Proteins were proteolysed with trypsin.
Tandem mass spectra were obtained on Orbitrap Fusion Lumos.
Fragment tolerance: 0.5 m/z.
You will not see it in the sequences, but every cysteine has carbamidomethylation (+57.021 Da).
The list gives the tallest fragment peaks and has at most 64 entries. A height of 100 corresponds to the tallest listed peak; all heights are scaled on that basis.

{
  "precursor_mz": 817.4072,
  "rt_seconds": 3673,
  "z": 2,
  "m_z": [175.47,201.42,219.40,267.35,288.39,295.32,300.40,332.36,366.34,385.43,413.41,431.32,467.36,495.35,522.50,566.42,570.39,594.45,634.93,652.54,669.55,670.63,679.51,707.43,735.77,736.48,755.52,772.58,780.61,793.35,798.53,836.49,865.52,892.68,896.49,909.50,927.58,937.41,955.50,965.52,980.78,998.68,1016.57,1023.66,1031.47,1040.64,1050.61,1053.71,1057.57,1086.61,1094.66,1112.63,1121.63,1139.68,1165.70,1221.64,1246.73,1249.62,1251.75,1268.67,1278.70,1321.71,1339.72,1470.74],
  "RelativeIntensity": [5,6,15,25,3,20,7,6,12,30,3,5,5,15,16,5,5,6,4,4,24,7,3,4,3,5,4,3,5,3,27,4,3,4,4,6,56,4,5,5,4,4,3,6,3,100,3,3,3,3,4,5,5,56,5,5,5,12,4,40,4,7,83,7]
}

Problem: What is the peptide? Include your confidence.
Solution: YMAEVLEEFHPIR - 99%

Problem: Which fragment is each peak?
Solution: y2 +IR at 288.39; y3 +P at 385.43; y4 +H at 522.50; y5 +F at 669.55; y6 +E at 798.53; y7 +E at 927.58; y8 +L at 1040.64; y9 +V at 1139.68; y9++ at 570.39; y10 +E at 1268.67; y10++ at 634.93; y11 +A at 1339.72; y12 +M at 1470.74; b2 +YM at 295.32; b3 +A at 366.34; b4 +E at 495.35; b5 +V at 594.45; b6 +L at 707.43; b7 +E at 836.49; b8 +E at 965.52; b9 +F at 1112.63; b10 +H at 1249.62; y5-NH3 at 652.54; y6-H2O at 780.61; y7-H2O at 909.50; y8-NH3 at 1023.66; y9-H2O at 1121.63; y10-NH3 at 1251.75; y11-H2O at 1321.71; b9-H2O at 1094.66; a2 at 267.35; a4 at 467.36; a5 at 566.42; a6 at 679.51; a10 at 1221.64

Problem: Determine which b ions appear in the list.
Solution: b2, b3, b4, b5, b6, b7, b8, b9 and b10.